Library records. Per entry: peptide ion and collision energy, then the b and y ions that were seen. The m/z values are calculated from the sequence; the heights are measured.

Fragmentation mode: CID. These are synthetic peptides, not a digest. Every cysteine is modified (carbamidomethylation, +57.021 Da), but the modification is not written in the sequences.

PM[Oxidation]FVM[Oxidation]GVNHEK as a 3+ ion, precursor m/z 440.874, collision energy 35
MZ=147.113|INT=18 "y1"; MZ=245.095|INT=18 "b2"; MZ=264.132|INT=6 "y4(2+)"; MZ=276.155|INT=18 "y2"; MZ=313.666|INT=6 "y5(2+)"; MZ=342.177|INT=18 "y6(2+)";
MZ=392.164|INT=12 "b3"; MZ=413.214|INT=41 "y3"; MZ=415.695|INT=24 "y7(2+)"; MZ=465.229|INT=12 "y8(2+)"; MZ=491.232|INT=65 "b4"; MZ=523.233|INT=12 "b9(2+)";
MZ=527.257|INT=88 "y4"; MZ=538.763|INT=100 "y9(2+)"; MZ=587.755|INT=53 "b10(2+)"; MZ=612.281|INT=35 "y10(2+)"; MZ=626.326|INT=12 "y5"; MZ=638.268|INT=18 "b5";
MZ=683.347|INT=47 "y6"; MZ=695.289|INT=47 "b6"

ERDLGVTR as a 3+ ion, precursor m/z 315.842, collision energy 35
MZ=138.587|INT=4 "y2(2+)"; MZ=175.119|INT=7 "y1"; MZ=188.121|INT=24 "y3(2+)"; MZ=201.093|INT=2 "b3(2+)"; MZ=216.632|INT=20 "y4(2+)"; MZ=257.635|INT=9 "b4(2+)";
MZ=273.174|INT=2 "y5(2+)"; MZ=276.167|INT=100 "y2"; MZ=286.151|INT=11 "b2"; MZ=335.680|INT=20 "b6(2+)"; MZ=375.235|INT=40 "y3"; MZ=386.203|INT=4 "b7(2+)";
MZ=401.178|INT=5 "b3"; MZ=432.257|INT=24 "y4"; MZ=514.262|INT=8 "b4"; MZ=571.283|INT=9 "b5"

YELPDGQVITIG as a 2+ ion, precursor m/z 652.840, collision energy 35
MZ=290.171|INT=27 "y3"; MZ=293.113|INT=33 "b2"; MZ=403.255|INT=27 "y4"; MZ=406.197|INT=60 "b3"; MZ=502.324|INT=73 "y5"; MZ=503.250|INT=27 "b4";
MZ=618.277|INT=33 "b5"; MZ=630.382|INT=87 "y6"; MZ=802.430|INT=7 "y8"; MZ=803.357|INT=100 "b7"; MZ=899.483|INT=100 "y9"; MZ=902.425|INT=40 "b8";
MZ=1015.509|INT=93 "b9"; MZ=1116.557|INT=47 "b10"

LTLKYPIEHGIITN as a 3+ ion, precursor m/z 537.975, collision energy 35
MZ=215.139|INT=3 "b2"; MZ=234.108|INT=7 "y2"; MZ=347.193|INT=5 "y3"; MZ=415.263|INT=3 "b7(2+)"; MZ=460.277|INT=3 "y4"; MZ=479.784|INT=8 "b8(2+)";
MZ=497.272|INT=5 "y9(2+)"; MZ=517.298|INT=3 "y5"; MZ=576.824|INT=8 "b10(2+)"; MZ=578.803|INT=2 "y10(2+)"; MZ=619.381|INT=3 "b5"; MZ=633.366|INT=22 "b11(2+)";
MZ=689.908|INT=38 "b12(2+)"; MZ=699.393|INT=17 "y12(2+)"; MZ=740.432|INT=100 "b13(2+)"; MZ=749.917|INT=7 "y13(2+)"; MZ=829.518|INT=3 "b7"